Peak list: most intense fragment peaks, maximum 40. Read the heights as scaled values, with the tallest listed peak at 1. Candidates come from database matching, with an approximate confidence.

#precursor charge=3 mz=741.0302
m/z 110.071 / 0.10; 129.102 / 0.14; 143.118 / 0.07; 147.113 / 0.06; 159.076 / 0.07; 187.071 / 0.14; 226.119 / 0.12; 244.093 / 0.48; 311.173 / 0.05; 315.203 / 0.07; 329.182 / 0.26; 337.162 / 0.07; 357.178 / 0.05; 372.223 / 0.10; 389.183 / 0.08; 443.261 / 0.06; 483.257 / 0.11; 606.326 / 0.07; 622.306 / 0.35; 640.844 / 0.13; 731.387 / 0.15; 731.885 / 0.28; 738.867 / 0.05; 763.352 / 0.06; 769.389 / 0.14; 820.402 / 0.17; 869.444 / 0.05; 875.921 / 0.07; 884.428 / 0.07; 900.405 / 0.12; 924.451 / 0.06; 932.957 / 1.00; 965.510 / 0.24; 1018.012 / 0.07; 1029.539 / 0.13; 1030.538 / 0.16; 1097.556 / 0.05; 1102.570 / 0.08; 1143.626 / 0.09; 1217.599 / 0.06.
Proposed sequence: GEGLPQYMKDHPVYYAGPAK
Probability: 99%
Precursor mass error: +0.6 ppm
Bond coverage: 15 of 19
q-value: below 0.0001
Protein: Fumarate hydratase class I (Amuc_2144, B2UPS4)
Position in protein: 406-425
Species: Akkermansia muciniphila
Residues the ladder does not order: G1-E2, M8-K9, P12-V13, P18-A19
Ions assigned: immonium H 110.071, y1-H2O 129.102, y1 147.113, a2 159.076, b2 187.071, internal PQ 226.119, b3 244.093, y3 315.203, a4 329.182, b4 357.178, y4 372.223, internal PQY 389.183, y5 443.261, y9++ 483.257, y6 606.326, y13++ 738.867, y7 769.389, y14++ 820.402, y15-NH3++ 875.921, y15++ 884.428, y16-NH3++ 924.451, y16++ 932.957, y9 965.510, y18++ 1018.012, y10 1102.570, y11 1217.599

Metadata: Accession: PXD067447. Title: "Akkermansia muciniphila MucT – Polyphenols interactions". Species of origin: Akkermansia muciniphila ATCC BAA-835. Sample conditions: strain: MucT (ATCC BAA-835); material: cells; medium: basal medium; treatment: vehicle control; time: 12 h. The digesting enzyme was trypsin. Mass spectrometer Orbitrap Exploris 480, fragmentation HCD.